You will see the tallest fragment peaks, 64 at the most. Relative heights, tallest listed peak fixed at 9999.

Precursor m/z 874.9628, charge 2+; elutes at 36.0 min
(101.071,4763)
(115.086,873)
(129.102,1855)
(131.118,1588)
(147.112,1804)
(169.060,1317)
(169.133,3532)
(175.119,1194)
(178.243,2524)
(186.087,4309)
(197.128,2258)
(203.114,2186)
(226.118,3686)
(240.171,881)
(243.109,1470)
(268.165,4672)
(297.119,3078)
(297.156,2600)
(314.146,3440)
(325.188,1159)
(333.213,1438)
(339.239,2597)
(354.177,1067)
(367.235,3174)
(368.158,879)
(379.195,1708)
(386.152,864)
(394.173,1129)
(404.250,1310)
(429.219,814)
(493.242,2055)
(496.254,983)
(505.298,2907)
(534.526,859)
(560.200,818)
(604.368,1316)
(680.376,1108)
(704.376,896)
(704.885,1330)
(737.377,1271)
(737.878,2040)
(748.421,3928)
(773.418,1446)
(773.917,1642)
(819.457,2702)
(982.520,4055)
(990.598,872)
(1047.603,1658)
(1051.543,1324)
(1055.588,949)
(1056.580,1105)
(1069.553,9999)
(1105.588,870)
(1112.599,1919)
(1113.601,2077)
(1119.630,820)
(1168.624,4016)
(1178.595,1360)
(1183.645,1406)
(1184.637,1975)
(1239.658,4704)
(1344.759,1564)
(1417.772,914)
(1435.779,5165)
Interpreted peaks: y1 +K = 147.112 | y3 +SV = 333.213 | y4 +A = 404.250 | y5 +T = 505.298 | y6 +V = 604.368 | y8 +GS = 748.421 | y9 +A = 819.457 | y10 +Y = 982.520 | y11 +S = 1069.553 | y12 +V = 1168.624 | y13 +A = 1239.658 | y15 +PV = 1435.779 | b2 +AN = 186.087 | b3 +Q = 314.146 | b7 = 680.376 | y1-H2O = 129.102 | y11-H2O = 1051.543 | y15-H2O = 1417.772 | y16-H2O++ = 773.418 | b2-NH3 = 169.060 | b3-NH3 = 297.119 | b4-NH3 = 394.173 | b5-NH3 = 493.242 | internal PV-CO = 169.133 | internal PV = 197.128 | internal QP = 226.118 | internal NQ = 243.109 | internal PVA = 268.165 | internal QPV = 325.188 | internal PVAV = 367.235 | immonium Q = 101.071 | y16-H2O++ 13C = 773.917
Best match: ANQPVAVSYAGSVTASVK
Confidence: 99%
Modified residues: none | Formula: C76H125N21O26 | Matched intensity: 67% | Cleavages seen: 13 of 17 | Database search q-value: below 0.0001 | Neutral mass: 1747.911 Da

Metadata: Sample species: Prevotella intermedia ATCC 25611 = DSM 20706. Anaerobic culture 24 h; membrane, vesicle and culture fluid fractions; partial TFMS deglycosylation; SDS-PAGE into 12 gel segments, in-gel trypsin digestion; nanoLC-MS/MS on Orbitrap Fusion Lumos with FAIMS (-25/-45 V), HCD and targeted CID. Conditions of this sample: strain: ATCC 25611; medium: brain-heart infusion and tryptic soy broth with hemin, vitamin K and cysteine; time: 24 h growth. Digestion enzyme: trypsin. MS used: Orbitrap Fusion Lumos.